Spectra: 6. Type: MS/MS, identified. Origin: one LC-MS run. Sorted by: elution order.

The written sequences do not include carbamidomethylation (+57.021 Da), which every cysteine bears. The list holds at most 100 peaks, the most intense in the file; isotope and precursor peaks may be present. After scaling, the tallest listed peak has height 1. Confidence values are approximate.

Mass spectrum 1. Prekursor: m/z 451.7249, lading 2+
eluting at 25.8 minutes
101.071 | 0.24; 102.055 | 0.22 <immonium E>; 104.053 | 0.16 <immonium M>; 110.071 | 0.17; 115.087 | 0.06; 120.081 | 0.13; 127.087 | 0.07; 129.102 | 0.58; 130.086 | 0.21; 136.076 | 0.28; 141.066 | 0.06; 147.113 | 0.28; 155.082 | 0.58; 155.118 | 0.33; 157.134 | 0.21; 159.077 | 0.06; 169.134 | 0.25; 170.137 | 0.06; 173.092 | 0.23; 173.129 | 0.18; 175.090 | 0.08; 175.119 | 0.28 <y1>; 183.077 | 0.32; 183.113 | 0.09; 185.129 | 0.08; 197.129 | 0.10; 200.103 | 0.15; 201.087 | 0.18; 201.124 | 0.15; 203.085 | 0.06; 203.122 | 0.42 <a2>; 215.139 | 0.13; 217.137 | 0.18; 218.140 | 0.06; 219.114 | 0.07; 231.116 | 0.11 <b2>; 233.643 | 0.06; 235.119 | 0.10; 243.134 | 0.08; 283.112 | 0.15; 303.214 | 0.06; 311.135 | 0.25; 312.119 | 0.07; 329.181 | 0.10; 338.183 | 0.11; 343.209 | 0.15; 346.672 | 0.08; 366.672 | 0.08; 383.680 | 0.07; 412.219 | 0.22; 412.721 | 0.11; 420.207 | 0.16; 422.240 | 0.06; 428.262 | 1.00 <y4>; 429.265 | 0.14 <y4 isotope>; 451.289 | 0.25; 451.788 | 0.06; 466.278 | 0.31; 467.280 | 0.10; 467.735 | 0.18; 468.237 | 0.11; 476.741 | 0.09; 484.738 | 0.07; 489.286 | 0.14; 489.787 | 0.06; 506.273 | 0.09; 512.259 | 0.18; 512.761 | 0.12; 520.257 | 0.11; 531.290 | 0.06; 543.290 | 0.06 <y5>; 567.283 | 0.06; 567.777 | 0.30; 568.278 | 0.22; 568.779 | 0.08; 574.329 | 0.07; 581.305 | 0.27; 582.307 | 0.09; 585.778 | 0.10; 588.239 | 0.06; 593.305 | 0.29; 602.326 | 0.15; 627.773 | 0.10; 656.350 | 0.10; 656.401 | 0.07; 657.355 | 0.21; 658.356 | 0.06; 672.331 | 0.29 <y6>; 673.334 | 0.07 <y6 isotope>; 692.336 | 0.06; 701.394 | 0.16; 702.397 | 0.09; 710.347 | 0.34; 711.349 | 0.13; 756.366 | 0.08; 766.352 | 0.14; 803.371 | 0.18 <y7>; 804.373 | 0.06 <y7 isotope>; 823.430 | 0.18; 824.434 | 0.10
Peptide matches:
* VMEDPGVR (99%)
Formula: C37H63N11O13S | Theoretical neutral mass: 901.4328 Da | Mass error: +2.8 ppm | Matched intensity: 19% | Residues whose order the peaks leave open: P5-V7
Likely also present: EAQAELEDYRK, 3+, precursor 451.22. Ions: y1 147.113, b2 201.087, y2 303.214, y3 466.278, y4 581.305, y5 710.347, y6 823.430

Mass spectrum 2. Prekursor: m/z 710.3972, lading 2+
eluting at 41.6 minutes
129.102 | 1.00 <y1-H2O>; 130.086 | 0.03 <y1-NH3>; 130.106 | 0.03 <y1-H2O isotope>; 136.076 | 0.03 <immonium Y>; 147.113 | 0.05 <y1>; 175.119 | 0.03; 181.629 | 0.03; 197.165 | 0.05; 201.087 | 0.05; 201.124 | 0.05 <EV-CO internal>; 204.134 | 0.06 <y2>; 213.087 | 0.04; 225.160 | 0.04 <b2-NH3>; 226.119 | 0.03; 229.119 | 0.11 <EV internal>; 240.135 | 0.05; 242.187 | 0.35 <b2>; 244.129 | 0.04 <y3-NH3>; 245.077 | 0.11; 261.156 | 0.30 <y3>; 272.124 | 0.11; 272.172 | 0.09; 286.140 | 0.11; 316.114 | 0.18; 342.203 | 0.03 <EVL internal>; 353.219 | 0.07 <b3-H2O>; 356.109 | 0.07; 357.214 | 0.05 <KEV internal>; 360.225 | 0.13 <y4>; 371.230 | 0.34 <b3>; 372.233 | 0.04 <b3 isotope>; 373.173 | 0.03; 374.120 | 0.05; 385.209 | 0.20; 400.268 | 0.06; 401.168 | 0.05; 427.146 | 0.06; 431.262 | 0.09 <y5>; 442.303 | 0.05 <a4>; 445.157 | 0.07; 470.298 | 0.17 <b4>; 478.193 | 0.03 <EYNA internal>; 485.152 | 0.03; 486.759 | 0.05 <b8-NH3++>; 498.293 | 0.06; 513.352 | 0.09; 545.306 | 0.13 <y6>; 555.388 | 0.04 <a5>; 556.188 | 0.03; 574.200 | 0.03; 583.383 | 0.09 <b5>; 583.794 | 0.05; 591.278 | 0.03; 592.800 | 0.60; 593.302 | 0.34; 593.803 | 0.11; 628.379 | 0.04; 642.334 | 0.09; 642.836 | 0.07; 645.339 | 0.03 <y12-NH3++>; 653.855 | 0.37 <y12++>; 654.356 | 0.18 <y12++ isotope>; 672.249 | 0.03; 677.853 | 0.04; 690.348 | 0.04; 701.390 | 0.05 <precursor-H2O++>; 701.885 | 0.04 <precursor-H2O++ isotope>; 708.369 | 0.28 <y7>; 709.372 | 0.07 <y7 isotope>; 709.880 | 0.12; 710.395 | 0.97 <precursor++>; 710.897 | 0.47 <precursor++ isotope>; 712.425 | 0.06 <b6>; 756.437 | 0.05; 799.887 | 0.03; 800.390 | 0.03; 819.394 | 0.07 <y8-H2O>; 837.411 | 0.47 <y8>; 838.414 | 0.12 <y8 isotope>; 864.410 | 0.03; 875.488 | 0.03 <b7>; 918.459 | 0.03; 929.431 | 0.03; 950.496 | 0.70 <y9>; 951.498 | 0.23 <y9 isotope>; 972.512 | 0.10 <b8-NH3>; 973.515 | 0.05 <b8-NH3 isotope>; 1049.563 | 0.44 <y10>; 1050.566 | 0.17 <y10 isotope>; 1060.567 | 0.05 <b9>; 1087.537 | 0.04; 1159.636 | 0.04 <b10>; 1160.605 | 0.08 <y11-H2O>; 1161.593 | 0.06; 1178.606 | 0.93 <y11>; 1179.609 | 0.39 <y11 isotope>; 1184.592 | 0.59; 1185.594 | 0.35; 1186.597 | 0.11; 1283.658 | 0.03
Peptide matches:
* LKEVLEYNAVGGK (99%)
Formula: C64H106N16O20 | Theoretical neutral mass: 1418.7769 Da | Mass error: +2.1 ppm | Matched intensity: 68% | Residues whose order the peaks leave open: none
Likely also present: GDVEEDEAVPDSEQDIKPR, 3+, precursor 710.00. Ions: y1 175.119, b3 272.124, y2 272.172, y3 400.268, b4 401.168, y4 513.352, y5 628.379, y6 756.437, y9 1087.537, y10 1184.592, y11 1283.658

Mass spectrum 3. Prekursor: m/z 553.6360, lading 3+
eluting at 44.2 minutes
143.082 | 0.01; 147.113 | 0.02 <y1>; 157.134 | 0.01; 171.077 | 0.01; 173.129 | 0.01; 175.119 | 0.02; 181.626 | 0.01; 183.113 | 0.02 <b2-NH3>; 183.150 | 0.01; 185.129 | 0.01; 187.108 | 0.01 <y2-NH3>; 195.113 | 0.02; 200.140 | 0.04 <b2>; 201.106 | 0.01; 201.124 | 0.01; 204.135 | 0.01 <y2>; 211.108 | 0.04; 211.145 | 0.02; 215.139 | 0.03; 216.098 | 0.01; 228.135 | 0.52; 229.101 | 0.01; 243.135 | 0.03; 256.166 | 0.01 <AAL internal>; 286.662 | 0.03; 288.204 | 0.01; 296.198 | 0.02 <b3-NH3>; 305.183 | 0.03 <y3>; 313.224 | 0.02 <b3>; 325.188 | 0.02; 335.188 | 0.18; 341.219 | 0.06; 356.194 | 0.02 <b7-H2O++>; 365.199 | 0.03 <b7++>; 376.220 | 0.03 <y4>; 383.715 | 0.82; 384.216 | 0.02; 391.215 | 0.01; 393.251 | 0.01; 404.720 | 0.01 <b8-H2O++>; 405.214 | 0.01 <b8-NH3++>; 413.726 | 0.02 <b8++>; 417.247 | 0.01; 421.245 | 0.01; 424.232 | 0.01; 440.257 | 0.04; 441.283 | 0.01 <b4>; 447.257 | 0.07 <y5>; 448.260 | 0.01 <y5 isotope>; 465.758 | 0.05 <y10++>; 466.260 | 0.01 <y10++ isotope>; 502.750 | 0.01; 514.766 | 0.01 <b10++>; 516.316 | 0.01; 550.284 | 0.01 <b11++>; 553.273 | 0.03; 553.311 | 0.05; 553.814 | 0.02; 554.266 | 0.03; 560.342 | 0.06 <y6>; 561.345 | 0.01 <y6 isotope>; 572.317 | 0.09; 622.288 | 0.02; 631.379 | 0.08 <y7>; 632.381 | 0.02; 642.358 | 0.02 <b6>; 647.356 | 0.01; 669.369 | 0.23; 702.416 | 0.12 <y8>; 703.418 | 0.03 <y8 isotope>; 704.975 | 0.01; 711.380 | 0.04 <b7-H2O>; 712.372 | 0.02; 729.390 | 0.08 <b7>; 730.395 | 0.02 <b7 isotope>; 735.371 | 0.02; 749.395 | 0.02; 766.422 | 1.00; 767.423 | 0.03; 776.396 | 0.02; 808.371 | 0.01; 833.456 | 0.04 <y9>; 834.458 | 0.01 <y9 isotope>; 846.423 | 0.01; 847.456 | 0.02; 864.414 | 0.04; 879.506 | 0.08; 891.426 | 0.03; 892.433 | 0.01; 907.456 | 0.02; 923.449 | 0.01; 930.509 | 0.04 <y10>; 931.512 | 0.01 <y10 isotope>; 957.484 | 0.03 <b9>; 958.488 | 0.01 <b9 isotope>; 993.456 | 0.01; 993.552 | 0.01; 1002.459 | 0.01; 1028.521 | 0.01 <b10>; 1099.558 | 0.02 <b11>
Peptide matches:
* KALQSNSPMAALAATGK (99%)
Formula: C70H123N21O23S | Theoretical neutral mass: 1657.8821 Da | Mass error: +2.4 ppm | Matched intensity: 22% | Residues whose order the peaks leave open: K1-A2, S5-N6
Likely also present: INIPPPSVNR, 2+, precursor 553.82. Ions: y1 175.119, b2 228.135, b3 341.219, y5 572.317, b6 632.381, y6 669.369, y7 766.422, y8 879.506, y9 993.552

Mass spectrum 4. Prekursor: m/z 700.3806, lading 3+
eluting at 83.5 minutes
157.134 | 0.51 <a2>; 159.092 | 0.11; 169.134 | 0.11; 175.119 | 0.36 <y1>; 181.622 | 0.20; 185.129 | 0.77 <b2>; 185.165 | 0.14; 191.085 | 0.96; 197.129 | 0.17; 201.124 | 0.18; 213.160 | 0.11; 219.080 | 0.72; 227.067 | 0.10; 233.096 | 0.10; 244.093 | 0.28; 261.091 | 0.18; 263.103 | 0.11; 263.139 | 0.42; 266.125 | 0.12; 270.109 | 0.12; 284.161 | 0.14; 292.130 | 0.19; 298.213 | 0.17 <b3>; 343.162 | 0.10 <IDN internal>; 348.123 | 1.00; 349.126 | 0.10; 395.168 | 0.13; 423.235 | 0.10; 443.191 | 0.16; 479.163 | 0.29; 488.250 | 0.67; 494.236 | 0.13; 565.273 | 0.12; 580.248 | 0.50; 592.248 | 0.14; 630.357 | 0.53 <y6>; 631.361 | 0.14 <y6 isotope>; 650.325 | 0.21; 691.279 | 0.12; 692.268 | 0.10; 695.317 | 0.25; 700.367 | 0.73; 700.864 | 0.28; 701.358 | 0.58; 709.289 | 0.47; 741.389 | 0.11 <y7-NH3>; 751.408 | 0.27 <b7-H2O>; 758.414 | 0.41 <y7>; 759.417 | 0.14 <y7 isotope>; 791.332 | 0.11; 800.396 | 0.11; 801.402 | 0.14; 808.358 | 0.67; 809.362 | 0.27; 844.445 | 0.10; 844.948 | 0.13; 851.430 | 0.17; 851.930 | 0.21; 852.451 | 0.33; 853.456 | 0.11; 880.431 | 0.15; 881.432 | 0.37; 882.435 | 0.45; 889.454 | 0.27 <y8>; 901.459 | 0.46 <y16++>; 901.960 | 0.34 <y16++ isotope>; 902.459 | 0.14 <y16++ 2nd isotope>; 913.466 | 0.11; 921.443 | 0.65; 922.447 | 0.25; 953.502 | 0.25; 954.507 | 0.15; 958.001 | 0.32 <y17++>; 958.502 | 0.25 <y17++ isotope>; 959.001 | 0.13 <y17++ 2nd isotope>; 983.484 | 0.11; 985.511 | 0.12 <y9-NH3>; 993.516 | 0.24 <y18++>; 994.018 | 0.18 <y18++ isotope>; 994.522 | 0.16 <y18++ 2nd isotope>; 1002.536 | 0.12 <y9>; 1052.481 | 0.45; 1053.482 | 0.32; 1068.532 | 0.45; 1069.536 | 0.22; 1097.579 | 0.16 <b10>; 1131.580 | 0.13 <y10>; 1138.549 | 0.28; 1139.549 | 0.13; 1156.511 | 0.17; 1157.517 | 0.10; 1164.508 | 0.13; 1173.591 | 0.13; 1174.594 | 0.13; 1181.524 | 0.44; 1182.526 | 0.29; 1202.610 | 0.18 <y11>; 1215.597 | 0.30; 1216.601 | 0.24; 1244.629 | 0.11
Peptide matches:
* IAIDNLEKAELMQGGDLLR (99%)
Formula: C90H155N25O30S | Theoretical neutral mass: 2098.1092 Da | Mass error: +5.1 ppm | Matched intensity: 26% | Source protein: BCL2/adenovirus E1B interacting protein 1 (Bnip1, G3H9Q4) | Residues: 104-122 | Residues whose order the peaks leave open: D4-K8, G14-L18

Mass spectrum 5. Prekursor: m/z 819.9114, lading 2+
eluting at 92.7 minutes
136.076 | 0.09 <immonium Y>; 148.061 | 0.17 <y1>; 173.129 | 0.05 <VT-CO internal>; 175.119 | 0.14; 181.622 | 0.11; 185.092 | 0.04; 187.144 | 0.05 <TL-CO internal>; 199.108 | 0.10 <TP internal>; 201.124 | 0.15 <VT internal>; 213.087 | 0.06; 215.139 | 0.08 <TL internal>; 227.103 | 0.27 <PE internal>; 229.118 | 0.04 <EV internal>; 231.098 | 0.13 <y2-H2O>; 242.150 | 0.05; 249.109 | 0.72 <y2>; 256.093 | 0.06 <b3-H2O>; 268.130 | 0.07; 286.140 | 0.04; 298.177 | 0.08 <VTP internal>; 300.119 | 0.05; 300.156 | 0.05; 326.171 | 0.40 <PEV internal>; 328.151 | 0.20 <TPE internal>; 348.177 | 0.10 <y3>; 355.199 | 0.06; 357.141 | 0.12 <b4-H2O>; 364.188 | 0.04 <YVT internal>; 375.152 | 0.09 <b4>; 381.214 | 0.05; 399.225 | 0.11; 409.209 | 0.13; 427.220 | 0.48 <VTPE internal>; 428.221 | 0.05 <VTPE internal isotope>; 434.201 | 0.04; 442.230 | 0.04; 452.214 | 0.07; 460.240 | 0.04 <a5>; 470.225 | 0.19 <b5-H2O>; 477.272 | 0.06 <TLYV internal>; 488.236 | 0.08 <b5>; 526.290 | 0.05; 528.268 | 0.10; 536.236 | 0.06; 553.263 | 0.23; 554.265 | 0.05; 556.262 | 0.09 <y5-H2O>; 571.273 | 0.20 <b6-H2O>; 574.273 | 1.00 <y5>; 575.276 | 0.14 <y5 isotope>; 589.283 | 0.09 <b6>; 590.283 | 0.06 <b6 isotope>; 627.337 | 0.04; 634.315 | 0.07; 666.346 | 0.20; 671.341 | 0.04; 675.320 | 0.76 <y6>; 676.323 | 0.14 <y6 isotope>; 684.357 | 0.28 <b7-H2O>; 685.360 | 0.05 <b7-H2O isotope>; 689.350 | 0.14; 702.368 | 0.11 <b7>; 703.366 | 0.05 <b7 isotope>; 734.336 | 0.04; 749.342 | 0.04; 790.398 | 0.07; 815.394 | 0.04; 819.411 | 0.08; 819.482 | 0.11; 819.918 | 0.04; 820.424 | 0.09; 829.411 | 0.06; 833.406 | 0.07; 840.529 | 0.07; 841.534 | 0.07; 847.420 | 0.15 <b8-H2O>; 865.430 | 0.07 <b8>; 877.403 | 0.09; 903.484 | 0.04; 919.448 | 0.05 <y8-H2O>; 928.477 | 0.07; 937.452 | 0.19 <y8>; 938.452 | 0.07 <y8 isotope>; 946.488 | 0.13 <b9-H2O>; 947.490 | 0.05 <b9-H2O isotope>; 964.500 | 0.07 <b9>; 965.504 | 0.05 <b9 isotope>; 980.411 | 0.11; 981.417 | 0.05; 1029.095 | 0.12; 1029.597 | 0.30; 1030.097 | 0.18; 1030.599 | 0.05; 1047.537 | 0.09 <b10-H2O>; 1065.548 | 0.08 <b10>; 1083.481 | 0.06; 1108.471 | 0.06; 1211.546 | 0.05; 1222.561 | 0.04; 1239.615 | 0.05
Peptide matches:
* GSETLTLYVTPEVTE (99%)
Formula: C72H115N15O28 | Theoretical neutral mass: 1637.8036 Da | Mass error: +2.8 ppm | Matched intensity: 65% | Source protein: Serine protease HTRA2, mitochondrial (Htra2, G3I7U9) | Residues: 434-448 | Residues whose order the peaks leave open: G1-T4, P11-E12

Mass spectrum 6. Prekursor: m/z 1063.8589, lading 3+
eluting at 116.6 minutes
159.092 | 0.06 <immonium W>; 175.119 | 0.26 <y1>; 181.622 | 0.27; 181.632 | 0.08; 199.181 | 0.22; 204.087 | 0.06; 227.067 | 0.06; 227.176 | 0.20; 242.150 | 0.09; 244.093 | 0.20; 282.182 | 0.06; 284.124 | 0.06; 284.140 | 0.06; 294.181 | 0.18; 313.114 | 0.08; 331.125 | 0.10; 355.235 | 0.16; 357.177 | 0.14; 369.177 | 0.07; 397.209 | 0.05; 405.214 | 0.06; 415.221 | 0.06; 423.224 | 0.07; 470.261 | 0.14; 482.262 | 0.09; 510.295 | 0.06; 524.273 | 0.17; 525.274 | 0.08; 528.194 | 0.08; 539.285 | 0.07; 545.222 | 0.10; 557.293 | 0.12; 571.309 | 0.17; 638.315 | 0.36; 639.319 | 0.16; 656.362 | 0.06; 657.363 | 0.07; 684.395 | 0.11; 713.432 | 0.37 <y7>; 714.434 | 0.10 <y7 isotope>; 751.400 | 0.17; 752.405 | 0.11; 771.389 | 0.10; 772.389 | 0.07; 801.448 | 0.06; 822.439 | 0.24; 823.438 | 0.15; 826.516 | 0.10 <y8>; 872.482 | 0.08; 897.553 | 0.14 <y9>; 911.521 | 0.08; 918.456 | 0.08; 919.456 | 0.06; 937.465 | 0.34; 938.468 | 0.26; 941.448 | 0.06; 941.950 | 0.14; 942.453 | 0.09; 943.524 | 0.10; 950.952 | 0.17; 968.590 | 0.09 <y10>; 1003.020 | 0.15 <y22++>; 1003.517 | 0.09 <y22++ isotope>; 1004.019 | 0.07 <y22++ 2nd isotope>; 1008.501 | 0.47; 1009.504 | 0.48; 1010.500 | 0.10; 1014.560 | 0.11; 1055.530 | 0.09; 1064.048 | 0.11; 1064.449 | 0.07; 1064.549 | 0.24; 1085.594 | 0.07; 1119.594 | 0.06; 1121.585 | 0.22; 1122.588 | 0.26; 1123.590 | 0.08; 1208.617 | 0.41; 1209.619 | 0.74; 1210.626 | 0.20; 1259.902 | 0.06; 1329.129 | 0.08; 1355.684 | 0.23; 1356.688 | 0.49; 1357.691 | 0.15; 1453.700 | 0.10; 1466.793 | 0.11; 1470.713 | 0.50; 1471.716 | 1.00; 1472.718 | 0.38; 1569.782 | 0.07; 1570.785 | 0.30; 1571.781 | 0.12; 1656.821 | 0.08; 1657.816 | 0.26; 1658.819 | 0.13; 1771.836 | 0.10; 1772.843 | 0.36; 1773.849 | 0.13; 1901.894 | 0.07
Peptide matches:
* WGWLSGNPASEPGQDAGGGGGPWAALPALSGLR (90%)
Formula: C143H209N41O43 | Theoretical neutral mass: 3188.5428 Da | Mass error: +3.8 ppm | Matched intensity: 9% | Residues whose order the peaks leave open: W1-E11, P12-W23, P27-L32

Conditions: organism=Cricetulus griseus. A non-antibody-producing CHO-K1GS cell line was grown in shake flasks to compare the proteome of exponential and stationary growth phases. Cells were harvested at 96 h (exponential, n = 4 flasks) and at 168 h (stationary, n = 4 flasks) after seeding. Conditions of this sample: strain: CHO-K1GS (non-antibody producing); material: cell pellet; medium: CD FortiCHO with 4 mM L-glutamine; treatment: cycloheximide before harvest; dose: 100 µg/ml for 5 min; time: 96 h (exponential phase). Cleavage enzyme: trypsin. Instrument used: Orbitrap Eclipse. Fragmentation used: HCD.